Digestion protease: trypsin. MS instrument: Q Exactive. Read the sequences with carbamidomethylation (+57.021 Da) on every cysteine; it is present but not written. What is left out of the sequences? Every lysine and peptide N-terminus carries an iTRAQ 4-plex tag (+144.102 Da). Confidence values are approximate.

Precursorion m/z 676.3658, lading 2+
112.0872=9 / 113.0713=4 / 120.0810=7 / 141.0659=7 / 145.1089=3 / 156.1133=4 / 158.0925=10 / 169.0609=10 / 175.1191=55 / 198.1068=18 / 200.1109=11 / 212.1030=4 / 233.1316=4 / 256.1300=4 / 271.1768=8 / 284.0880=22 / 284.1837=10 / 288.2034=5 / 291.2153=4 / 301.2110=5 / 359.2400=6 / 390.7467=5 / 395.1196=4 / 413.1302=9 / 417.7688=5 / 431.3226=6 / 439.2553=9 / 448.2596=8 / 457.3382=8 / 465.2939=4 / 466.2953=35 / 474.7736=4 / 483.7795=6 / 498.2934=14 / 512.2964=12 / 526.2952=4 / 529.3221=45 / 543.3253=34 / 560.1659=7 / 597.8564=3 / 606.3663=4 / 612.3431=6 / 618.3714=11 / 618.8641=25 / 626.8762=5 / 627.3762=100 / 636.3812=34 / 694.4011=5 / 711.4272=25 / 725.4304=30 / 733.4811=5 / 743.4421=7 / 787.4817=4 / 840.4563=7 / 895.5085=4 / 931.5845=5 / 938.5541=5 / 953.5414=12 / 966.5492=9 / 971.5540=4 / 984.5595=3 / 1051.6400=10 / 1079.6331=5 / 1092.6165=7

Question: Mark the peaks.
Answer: 175.1191 [y1 +R] | 288.2034 [y2 +L] | 359.2400 [y3 +A] | 543.3253 [y5 +PS] | 301.2110 [b1 +R] | 529.3221 [b3 +ID] | 158.0925 [y1-NH3] | 271.1768 [y2-NH3] | 526.2952 [y5-NH3] | 612.3431 [y6-H3PO4] | 725.4304 [y7-H3PO4] | 840.4563 [y8-H3PO4] | 953.5414 [y9-H3PO4] | 512.2964 [b3-NH3] | 711.4272 [b5-H3PO4] | 895.5085 [b7-H3PO4] | 448.2596 [b7-H3PO4++] | 966.5492 [b8-H3PO4] | 483.7795 [b8-H3PO4++] | 1079.6331 [b9-H3PO4] | 627.3762 [precursor-H3PO4++] | 256.1300 [PSA internal] | 112.0872 [imm(R-NH3)] | 145.1089 [cleaved tag]

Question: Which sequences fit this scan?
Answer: RIDIS(ph)PSALR
Estimated confidence: 99%